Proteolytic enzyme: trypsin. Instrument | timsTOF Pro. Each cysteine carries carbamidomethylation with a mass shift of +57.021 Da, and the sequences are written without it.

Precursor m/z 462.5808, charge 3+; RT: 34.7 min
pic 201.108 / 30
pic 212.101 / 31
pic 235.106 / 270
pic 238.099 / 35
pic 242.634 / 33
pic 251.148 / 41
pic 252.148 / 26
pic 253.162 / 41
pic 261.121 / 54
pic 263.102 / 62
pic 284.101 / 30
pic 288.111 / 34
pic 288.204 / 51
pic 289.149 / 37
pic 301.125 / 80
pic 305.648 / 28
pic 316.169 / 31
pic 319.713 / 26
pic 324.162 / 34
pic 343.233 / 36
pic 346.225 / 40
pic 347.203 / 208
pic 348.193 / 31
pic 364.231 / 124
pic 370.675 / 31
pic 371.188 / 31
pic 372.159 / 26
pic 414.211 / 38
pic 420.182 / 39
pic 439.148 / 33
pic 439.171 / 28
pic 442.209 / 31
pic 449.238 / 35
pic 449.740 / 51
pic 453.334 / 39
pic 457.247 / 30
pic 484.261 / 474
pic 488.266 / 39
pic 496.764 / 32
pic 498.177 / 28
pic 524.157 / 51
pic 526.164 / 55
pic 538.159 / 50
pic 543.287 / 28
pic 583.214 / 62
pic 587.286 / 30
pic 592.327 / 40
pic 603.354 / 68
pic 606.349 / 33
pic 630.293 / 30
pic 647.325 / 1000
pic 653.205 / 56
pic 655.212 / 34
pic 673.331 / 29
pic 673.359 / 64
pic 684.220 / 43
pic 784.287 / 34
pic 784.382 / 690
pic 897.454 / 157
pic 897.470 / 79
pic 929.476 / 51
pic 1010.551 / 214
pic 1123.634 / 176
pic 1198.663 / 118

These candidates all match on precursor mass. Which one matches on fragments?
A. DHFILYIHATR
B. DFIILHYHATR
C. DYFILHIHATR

Option B. In terms of matched b and y ions, the counts are 3 for A, 11 for B and 3 for C.

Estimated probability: 0.99
Assigned peaks: 235.11 (a2) | 242.63 (y4²⁺) | 251.15 (int. LH) | 263.10 (b2) | 324.16 (y5²⁺) | 347.20 (y3) | 348.19 (a3) | 364.23 (int. ILH) | 414.21 (int. LHY) | 449.24 (y7²⁺) | 484.26 (y4) | 630.29 (y5-NH3) | 647.33 (y5) | 784.38 (y6) | 897.47 (y7) | 1010.55 (y8) | 1123.63 (y9)